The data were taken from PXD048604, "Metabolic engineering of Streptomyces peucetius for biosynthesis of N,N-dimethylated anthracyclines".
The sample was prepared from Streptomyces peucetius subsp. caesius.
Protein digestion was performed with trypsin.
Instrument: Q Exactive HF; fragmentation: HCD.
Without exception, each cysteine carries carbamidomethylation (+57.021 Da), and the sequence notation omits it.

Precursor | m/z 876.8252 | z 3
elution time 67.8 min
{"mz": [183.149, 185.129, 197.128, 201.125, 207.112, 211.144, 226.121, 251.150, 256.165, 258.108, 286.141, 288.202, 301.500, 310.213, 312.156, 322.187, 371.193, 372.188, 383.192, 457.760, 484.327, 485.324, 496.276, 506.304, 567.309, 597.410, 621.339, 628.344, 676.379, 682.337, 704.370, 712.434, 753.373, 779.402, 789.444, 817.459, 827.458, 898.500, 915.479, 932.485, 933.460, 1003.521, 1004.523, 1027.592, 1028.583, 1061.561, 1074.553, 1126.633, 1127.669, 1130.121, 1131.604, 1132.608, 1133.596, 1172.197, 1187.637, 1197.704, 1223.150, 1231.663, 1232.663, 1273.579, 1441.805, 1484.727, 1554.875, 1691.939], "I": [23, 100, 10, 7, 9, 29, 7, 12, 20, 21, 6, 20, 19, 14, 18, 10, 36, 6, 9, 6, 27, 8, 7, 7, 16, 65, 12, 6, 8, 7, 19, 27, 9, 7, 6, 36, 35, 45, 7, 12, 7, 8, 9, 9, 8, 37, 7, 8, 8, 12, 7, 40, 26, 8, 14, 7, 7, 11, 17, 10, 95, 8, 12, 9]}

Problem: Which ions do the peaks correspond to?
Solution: 484.327 is y4; 597.410 is y5 +L; 712.434 is y6 +D; 827.458 is y7 +D; 898.500 is y8 +A; 1061.561 is y9 +Y; 1132.608 is y10 +A; 1231.663 is y11 +V; 1441.805 is y13 +PL; 1554.875 is y14 +L; 1691.939 is y15 +H; 185.129 is b2 +LA; 256.165 is b3 +A; 371.193 is b4 +D; 567.309 is b6 +PV; 682.337 is b7 +D; 753.373 is b8 +A; 1074.553 is b11 +LAH; 1187.637 is b12 +L; 183.149 is int(LP-CO); 197.128 is int(PV); 211.144 is int(LP); 251.150 is int(HL); 258.108 is int(AAD); 286.141 is int(VDA); 310.213 is int(PLV); 312.156 is int(DPV); 322.187 is int(LAH); 383.192 is int(ADPV); 496.276 is int(PVDAL)

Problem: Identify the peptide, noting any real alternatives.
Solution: LAADPVDALAHLPLVAYADDLPIVR [0.90]